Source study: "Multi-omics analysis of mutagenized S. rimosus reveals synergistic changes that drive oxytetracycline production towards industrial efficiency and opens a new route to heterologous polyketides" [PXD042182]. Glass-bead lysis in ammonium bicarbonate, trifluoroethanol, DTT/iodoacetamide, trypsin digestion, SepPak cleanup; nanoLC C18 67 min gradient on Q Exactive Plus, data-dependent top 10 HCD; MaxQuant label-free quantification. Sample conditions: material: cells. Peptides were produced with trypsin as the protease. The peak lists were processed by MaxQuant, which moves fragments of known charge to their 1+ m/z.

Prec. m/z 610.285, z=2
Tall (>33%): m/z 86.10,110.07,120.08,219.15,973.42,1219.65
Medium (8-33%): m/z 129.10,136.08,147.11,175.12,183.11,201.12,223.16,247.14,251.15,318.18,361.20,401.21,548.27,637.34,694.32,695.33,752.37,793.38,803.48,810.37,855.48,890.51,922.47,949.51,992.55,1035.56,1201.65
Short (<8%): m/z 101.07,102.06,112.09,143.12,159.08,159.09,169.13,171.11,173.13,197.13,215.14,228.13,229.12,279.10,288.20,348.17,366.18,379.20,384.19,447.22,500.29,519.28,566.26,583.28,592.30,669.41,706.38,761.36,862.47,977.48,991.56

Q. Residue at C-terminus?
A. It is lysine (K).

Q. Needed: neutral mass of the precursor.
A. 1218.555 Da = 2 × (m/z − 1.00728).

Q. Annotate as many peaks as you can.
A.
147.11  y1
318.18  y3
447.22  y4
548.27  y5
695.33  y6
348.17  y6^2
810.37  y7
973.42  y8
247.14  b2
129.10  y1-18
219.15  a2
102.06  immonium E
120.08  immonium F
136.08  immonium Y

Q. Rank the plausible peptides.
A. FVYDFTEGNK 0.99

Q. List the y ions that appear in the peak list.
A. y1, y3, y4, y5, y6, y7 and y8.

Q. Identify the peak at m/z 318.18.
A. The ion y3 accounts for m/z 318.18: the last 3 residues (GNK), charge 1+.

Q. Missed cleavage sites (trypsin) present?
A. Missed cleavages: none.

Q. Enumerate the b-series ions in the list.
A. b2.